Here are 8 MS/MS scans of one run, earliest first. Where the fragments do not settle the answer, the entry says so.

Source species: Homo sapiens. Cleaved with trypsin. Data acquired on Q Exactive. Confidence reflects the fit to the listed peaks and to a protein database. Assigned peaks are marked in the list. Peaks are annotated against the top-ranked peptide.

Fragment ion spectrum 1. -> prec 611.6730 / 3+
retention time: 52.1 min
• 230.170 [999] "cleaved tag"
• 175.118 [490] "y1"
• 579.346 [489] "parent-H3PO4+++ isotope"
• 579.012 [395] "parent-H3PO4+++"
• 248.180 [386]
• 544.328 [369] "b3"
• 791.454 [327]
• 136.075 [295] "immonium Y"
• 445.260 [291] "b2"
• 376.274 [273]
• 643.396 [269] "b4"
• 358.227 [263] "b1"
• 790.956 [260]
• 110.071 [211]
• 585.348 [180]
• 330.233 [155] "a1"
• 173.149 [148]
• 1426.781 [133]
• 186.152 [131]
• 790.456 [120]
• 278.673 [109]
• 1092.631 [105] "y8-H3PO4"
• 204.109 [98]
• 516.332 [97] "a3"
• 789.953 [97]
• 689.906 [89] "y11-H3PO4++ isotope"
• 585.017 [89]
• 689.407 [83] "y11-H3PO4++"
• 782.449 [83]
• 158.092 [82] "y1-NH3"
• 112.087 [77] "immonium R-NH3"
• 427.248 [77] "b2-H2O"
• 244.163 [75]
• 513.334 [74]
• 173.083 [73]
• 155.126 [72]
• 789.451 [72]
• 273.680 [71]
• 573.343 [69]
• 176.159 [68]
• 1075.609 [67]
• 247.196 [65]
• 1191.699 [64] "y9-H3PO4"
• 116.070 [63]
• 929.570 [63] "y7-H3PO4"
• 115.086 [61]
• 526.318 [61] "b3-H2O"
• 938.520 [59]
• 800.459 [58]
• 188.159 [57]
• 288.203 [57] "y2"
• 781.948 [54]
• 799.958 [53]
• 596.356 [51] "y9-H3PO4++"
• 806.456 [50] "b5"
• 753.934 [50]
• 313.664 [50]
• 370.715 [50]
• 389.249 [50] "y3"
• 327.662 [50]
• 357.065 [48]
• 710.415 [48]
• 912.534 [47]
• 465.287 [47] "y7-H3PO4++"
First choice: [TMT6plex]-QSVVYGGK[TMT6plex]S[Phospho]TIR (prob. 0.95) / [TMT6plex]-QSVVYGGK[TMT6plex]ST[Phospho]IR (prob. 0.05)
Same sequence; the site is what is uncertain.
Modified residues: a TMT 6/10/11-plex tag on the N-terminus, a TMT 6/10/11-plex tag on K8 and phosphorylation on S9

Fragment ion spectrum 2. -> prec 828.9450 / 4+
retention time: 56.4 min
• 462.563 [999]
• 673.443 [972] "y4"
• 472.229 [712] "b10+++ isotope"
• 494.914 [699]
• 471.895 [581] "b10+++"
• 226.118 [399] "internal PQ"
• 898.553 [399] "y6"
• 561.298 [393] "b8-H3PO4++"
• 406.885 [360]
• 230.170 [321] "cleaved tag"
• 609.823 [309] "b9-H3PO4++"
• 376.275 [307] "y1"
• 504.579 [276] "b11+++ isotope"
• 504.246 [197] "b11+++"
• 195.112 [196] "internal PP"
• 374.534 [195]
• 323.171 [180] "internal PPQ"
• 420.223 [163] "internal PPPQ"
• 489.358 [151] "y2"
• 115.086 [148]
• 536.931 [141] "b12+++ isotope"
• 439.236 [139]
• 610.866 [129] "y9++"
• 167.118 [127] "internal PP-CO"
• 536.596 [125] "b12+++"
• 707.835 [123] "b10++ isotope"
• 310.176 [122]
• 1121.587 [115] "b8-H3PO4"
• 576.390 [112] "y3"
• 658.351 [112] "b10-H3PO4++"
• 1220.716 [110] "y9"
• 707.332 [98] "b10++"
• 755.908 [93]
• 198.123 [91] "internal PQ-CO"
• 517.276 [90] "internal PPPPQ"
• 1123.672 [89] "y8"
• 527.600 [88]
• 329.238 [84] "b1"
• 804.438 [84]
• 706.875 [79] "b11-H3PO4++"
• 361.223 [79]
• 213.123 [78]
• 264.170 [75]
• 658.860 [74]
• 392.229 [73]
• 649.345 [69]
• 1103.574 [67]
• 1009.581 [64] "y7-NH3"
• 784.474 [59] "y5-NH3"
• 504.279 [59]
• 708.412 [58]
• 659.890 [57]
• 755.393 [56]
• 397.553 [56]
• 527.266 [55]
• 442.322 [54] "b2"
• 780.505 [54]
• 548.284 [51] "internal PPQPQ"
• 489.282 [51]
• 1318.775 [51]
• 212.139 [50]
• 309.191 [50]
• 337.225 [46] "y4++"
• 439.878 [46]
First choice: [TMT6plex]-VISHDRDS[Phospho]PPPPPPPPPPPQPQPSLK[TMT6plex] (prob. 0.60) / [TMT6plex]-VIS[Phospho]HDRDSPPPPPPPPPPPQPQPSLK[TMT6plex] (prob. 0.40)
Same sequence; the site is what is uncertain.

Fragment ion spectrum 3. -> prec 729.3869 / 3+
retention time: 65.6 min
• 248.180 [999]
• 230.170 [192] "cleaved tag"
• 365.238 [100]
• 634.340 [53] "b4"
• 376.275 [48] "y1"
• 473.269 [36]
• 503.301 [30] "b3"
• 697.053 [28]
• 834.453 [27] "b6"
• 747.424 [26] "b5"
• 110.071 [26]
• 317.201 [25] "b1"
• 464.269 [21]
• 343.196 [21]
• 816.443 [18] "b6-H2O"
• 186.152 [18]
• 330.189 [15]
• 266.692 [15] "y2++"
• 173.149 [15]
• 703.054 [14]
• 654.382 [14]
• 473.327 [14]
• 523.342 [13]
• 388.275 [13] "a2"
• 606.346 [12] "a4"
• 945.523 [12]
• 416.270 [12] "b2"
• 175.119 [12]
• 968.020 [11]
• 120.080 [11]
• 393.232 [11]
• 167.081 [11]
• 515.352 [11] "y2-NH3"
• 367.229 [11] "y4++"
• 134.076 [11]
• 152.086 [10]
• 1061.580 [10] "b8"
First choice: [TMT6plex]-SVSMLSLNT[Phospho]PNSNRK[TMT6plex] (prob. 0.90) / [TMT6plex]-SVSMLSLNTPNS[Phospho]NRK[TMT6plex] (prob. 0.10)
Same sequence; the site is what is uncertain.
Modified residues: a TMT 6/10/11-plex tag on the N-terminus, phosphorylation on T9 and a TMT 6/10/11-plex tag on K15

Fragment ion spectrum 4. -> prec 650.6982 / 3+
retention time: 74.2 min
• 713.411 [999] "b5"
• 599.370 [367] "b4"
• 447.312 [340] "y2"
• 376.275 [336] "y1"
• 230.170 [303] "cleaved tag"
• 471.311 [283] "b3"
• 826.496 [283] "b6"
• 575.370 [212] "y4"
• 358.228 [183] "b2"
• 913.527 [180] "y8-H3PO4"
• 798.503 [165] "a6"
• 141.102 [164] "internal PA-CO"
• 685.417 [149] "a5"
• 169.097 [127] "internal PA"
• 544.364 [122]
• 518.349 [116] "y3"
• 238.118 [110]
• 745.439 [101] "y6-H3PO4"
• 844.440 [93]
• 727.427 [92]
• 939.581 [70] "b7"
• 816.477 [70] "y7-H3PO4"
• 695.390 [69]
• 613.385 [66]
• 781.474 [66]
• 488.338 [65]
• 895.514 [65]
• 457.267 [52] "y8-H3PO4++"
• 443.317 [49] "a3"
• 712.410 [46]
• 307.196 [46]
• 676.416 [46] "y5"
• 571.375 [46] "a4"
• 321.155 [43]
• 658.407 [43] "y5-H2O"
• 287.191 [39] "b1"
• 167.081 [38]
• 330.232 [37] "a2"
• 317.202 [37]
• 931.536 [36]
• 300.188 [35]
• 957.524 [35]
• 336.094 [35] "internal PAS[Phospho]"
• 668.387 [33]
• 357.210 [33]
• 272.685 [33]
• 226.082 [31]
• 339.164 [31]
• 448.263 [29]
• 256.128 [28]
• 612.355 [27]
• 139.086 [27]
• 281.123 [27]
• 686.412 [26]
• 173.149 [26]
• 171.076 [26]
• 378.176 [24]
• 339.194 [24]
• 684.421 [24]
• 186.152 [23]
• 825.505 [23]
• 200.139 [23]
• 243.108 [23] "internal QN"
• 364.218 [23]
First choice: [TMT6plex]-GALQNIIPAS[Phospho]TGAAK[TMT6plex] (prob. 0.90) / [TMT6plex]-GALQNIIPAST[Phospho]GAAK[TMT6plex] (prob. 0.10)
Same sequence; the site is what is uncertain.
Modified residues: a TMT 6/10/11-plex tag on the N-terminus, phosphorylation on S10 and a TMT 6/10/11-plex tag on K15

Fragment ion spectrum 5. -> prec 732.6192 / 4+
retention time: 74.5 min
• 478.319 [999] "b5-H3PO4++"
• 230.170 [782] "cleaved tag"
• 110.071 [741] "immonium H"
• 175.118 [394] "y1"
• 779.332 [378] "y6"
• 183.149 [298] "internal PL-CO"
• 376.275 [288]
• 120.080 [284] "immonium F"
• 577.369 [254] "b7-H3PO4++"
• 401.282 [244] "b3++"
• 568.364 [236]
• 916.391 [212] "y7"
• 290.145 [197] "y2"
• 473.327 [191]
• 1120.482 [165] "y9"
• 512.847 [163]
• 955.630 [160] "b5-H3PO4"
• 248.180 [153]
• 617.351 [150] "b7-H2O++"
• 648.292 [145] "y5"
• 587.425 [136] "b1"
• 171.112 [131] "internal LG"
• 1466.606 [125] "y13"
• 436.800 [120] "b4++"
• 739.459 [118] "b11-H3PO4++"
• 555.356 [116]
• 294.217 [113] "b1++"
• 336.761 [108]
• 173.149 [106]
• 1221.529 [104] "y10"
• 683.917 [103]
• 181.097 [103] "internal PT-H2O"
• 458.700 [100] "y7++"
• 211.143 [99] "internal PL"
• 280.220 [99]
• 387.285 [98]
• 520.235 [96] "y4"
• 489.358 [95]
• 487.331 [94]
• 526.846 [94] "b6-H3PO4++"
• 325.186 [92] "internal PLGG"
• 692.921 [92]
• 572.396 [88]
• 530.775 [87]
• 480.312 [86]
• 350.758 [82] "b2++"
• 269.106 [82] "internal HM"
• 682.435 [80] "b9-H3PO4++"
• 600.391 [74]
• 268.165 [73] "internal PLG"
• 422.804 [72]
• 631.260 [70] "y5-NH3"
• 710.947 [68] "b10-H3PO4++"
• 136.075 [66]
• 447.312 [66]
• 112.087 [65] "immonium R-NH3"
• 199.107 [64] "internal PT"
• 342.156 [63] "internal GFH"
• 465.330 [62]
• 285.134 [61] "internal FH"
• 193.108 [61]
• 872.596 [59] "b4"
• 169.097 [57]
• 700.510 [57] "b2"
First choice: [TMT6plex]-K[TMT6plex]LTAT[Phospho]PTPLGGMTGFHMQTEDR (prob. 0.98)
Modified residues: a TMT 6/10/11-plex tag on the N-terminus, a TMT 6/10/11-plex tag on K1 and phosphorylation on T5

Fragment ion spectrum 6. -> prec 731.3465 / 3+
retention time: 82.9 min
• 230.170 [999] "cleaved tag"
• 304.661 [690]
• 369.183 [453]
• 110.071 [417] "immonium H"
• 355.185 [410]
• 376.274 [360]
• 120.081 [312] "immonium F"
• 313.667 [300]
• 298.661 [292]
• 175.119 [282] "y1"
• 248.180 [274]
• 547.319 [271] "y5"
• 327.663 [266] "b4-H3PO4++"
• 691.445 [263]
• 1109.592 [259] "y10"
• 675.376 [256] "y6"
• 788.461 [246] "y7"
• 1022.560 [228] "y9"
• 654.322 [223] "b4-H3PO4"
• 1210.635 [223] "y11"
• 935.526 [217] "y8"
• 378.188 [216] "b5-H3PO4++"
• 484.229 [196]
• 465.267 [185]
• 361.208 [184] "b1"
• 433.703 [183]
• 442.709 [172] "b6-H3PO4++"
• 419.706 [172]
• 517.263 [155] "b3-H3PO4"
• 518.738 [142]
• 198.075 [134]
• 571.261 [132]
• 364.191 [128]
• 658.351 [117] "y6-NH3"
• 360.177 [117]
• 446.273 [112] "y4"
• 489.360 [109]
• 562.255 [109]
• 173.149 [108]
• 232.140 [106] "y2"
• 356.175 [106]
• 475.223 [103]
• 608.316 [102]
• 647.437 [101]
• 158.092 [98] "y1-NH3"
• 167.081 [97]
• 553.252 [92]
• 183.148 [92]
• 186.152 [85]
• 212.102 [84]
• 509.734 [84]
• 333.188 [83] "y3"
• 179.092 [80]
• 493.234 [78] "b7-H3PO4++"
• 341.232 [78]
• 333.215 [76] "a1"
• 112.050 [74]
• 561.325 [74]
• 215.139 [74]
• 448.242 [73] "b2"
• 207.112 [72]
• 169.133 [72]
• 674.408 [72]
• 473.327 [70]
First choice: [TMT6plex]-MSS[Phospho]HTETSSFLQTLTGR (prob. 0.90) / [TMT6plex]-MSSHT[Phospho]ETSSFLQTLTGR (prob. 0.05)
Same sequence; the site is what is uncertain.
Modified residues: a TMT 6/10/11-plex tag on the N-terminus and phosphorylation on S3

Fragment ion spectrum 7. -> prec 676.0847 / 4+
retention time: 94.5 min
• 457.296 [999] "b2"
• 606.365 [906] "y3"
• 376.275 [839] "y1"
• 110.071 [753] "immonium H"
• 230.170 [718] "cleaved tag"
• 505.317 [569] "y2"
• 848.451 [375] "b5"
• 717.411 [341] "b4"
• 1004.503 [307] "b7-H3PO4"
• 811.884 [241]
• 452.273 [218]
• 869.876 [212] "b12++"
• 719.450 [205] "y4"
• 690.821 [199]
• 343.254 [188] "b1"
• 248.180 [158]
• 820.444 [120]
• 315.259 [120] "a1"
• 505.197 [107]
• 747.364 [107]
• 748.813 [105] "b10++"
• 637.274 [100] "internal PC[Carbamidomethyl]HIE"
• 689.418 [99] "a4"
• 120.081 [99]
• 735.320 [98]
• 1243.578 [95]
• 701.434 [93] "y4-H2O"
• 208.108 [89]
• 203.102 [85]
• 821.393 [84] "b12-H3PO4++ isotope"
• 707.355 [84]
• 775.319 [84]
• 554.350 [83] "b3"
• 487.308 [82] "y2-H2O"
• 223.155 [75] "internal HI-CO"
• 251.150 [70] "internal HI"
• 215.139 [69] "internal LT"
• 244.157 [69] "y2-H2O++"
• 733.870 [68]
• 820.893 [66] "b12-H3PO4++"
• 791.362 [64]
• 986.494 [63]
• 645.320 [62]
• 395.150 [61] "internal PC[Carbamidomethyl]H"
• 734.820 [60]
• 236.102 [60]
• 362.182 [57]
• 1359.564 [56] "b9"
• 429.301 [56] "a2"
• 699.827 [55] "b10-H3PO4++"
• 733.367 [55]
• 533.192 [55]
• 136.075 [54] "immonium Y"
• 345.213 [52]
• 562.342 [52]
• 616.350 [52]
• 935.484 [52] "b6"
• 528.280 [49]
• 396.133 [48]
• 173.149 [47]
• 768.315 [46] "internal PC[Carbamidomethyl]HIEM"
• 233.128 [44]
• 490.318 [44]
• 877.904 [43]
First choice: [TMT6plex]-INPYMSS[Phospho]PC[Carbamidomethyl]HIEMILTEK[TMT6plex] (prob. 0.98)
Modified residues: a TMT 6/10/11-plex tag on the N-terminus, phosphorylation on S7, carbamidomethylation on C9 and a TMT 6/10/11-plex tag on K18

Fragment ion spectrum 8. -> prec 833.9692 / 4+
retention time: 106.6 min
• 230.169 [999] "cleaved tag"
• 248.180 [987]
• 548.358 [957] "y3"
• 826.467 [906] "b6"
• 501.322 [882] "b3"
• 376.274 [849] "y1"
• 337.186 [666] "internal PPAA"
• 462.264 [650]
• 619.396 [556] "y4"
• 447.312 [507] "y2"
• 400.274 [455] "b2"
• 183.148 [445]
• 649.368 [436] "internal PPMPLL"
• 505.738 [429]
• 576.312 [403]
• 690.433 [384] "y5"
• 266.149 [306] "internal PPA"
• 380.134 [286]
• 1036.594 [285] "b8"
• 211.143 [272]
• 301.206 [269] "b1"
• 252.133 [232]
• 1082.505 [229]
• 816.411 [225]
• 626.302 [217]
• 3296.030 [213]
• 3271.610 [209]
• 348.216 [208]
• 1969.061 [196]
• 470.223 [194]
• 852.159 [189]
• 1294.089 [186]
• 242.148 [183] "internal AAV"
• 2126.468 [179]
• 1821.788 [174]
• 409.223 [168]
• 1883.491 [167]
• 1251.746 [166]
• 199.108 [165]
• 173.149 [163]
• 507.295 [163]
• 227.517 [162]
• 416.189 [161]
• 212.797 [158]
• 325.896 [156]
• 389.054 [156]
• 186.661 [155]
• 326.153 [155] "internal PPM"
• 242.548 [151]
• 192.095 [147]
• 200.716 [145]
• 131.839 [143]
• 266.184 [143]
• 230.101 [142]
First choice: [TMT6plex]-AVTPPMPLLT[Phospho]PATPGGLPPAAAVAAAAATAK[TMT6plex] (prob. 0.70) / [TMT6plex]-AVTPPMPLLTPAT[Phospho]PGGLPPAAAVAAAAATAK[TMT6plex] (prob. 0.15)
Same sequence; the site is what is uncertain.